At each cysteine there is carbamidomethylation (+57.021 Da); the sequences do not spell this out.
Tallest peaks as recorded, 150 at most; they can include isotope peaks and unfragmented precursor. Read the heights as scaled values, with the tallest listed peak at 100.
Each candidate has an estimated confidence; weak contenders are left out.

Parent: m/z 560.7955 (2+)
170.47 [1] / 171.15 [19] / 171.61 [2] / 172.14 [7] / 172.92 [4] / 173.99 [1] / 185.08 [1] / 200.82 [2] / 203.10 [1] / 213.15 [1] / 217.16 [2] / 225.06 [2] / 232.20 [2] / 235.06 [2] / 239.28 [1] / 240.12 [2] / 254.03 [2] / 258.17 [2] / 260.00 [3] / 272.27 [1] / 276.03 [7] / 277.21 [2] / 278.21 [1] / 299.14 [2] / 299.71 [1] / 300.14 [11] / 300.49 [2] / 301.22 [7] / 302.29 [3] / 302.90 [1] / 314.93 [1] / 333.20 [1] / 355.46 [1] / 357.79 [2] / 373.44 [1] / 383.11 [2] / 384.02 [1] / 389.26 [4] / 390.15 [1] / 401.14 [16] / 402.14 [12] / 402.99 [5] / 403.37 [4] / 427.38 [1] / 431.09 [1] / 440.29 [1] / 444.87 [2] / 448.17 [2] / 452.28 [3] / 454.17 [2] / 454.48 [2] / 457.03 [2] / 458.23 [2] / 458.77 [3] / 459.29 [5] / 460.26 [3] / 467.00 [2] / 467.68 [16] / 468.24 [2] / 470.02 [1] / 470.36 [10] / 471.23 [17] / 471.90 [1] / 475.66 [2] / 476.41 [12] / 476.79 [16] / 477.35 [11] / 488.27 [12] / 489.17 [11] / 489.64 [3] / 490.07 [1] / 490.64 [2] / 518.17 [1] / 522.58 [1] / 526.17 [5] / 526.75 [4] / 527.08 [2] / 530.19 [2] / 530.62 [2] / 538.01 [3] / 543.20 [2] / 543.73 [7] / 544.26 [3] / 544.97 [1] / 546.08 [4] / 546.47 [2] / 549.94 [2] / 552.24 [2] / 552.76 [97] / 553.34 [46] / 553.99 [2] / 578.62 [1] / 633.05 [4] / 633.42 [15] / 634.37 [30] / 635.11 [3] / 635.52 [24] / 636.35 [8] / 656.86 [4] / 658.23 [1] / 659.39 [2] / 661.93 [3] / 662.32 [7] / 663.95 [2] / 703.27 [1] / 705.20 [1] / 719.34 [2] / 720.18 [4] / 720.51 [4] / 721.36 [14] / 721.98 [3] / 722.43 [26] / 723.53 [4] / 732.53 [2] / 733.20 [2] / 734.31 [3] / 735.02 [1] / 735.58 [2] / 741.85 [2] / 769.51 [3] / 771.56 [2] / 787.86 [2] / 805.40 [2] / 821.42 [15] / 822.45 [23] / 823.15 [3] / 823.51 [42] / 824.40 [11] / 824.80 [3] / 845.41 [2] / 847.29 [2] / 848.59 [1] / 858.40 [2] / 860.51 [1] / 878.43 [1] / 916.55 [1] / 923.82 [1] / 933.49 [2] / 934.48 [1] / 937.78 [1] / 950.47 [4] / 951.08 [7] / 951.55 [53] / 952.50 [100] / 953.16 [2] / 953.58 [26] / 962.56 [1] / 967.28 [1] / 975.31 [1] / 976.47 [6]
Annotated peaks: 389.26 = y3 +IEK; 633.42 = y5 +PF; 821.42 = y7 +TS; 950.47 = y8 +E; 171.15 = b2 +AV; 300.14 = b3 +E; 401.14 = b4 +T; 488.27 = b5 +S; 845.41 = b8 +PFI; 258.17 = y2-18; 552.76 = parent-17^2+; 390.15 = y3 iso1
Assignment: AVETSPFIEK
P(correct): 90%
Mods: none | Precursor error: -4.2 ppm | Backbone bonds with an ion: 6 of 9 | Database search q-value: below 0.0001

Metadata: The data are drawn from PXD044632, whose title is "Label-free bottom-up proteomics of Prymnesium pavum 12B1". The sample is from Prymnesium parvum. Sample details: strain: 12B1; material: lyophilized cell pellet; extract: tryptic peptides (urea/SDS lysate). The sample was digested using trypsin. Precursors were fragmented using CID; instrument: Orbitrap Fusion. Fragments were measured at unit resolution, so match them within 0.5 m/z.